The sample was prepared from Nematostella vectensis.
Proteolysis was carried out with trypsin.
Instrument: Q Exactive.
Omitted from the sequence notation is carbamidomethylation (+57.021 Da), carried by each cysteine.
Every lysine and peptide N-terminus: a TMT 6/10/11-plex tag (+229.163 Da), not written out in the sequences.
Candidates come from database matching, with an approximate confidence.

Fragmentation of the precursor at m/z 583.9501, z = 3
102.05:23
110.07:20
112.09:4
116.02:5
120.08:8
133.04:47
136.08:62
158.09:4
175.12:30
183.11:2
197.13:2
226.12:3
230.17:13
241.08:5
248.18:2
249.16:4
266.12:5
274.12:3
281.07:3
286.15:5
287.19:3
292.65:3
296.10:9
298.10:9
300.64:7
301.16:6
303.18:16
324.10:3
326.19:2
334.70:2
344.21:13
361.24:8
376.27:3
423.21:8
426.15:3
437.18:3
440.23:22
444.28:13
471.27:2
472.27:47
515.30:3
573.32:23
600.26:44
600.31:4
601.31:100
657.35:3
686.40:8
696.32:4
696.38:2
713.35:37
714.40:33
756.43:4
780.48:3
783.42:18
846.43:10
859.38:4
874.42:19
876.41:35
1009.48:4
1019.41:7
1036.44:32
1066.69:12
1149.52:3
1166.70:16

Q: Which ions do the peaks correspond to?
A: y1 +R 175.12; y2 +Q 303.18; y3 +H 440.23; y4 +C 600.26; y4++ 300.64; y5 +L 713.35; y6 +Y 876.41; y7 +C 1036.44; y8 +L 1149.52; b1 +G 287.19; b2 +G 344.21; b3 +Q 472.27; b4 +E 601.31; b5 +L 714.40; b6 +C 874.42; y1-NH3 158.09; y2-NH3 286.15; y3-NH3 423.21; y5-NH3 696.32; y6-NH3 859.38; y7-NH3 1019.41; b5-H2O 696.38; a3 444.28; a4 573.32; a5 686.40; a6 846.43; internal HQ 266.12; internal LC 274.12; internal CY-CO 296.10; internal CH 298.10; internal CY 324.10; internal CHQ 426.15; internal LCY 437.18; E immonium 102.05; H immonium 110.07; R-NH3 immonium 112.09; C(cam) immonium 133.04; Y immonium 136.08; whole tag 230.17

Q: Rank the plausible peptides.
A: GGQELCYLCHQR
Confidence: 0.99
Runners-up: none

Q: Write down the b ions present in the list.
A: b1, b2, b3, b4, b5 and b6.

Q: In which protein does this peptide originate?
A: Coiled-coil domain-containing protein 81 (NEMVEDRAFT_v1g168814, A7SC01), residues 361 to 372.

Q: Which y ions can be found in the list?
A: y1, y2, y3, y4, y5, y6, y7 and y8.

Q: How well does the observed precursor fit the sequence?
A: Calculation gives m/z 583.9503, hence an error of -0.3 ppm.